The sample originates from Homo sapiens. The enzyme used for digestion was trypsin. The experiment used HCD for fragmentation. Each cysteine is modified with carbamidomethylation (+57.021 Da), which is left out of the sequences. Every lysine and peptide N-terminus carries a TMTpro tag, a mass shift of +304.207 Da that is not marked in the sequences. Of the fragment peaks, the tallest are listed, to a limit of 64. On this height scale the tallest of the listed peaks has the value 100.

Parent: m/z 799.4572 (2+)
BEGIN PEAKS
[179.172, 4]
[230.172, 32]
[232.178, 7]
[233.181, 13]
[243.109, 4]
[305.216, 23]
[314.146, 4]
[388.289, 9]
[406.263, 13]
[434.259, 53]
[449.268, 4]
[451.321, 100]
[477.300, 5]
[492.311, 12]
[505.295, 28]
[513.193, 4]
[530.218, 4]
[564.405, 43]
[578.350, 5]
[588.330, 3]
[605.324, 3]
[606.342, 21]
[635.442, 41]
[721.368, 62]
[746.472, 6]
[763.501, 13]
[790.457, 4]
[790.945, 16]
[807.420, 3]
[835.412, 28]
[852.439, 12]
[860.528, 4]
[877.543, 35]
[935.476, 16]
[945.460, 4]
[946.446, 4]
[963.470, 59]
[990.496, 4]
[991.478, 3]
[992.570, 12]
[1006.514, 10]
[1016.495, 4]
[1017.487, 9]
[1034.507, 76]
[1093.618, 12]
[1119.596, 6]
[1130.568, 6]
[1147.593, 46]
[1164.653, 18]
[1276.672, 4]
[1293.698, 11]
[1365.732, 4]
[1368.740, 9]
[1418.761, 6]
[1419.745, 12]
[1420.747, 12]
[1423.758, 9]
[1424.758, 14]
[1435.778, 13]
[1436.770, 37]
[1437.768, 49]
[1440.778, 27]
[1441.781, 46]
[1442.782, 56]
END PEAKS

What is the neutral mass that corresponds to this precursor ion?
From (m/z − 1.00728) × 2 we get 1596.900 Da.

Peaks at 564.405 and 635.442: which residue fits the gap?
That is a gap of 71.037, so it matches alanine (A) (residue mass 71.037).

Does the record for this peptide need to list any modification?
None.

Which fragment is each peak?
451.321 [y1 +K], 564.405 [y2 +I], 635.442 [y3 +A], 763.501 [y4 +Q], 877.543 [y5 +N], 992.570 [y6 +D], 1093.618 [y7 +T], 1164.653 [y8 +A], 434.259 [b1 +E], 505.295 [b2 +A], 606.342 [b3 +T], 721.368 [b4 +D], 835.412 [b5 +N], 963.470 [b6 +Q], 1034.507 [b7 +A], 1147.593 [b8 +I], 746.472 [y4-NH3], 588.330 [b3-H2O], 945.460 [b6-H2O], 946.446 [b6-NH3], 1016.495 [b7-H2O], 1017.487 [b7-NH3], 1130.568 [b8-NH3], 406.263 [a1], 477.300 [a2], 578.350 [a3], 807.420 [a5], 935.476 [a6], 1006.514 [a7], 1119.596 [a8], 790.457 [prec-H2O(2+)], 790.945 [prec-NH3(2+)], 243.109 [int(NQ)], 314.146 [int(NQA)], 305.216 [whole tag]

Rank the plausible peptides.
EATDNQAIK
Confidence in the match: 99%

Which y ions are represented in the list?
y1, y2, y3, y4, y5, y6, y7 and y8.

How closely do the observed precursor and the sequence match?
The error is +1.9 ppm relative to the theoretical m/z of 799.4557.

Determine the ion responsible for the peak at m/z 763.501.
The ion y4 accounts for m/z 763.501: the last 4 residues (QAIK), charge 1+.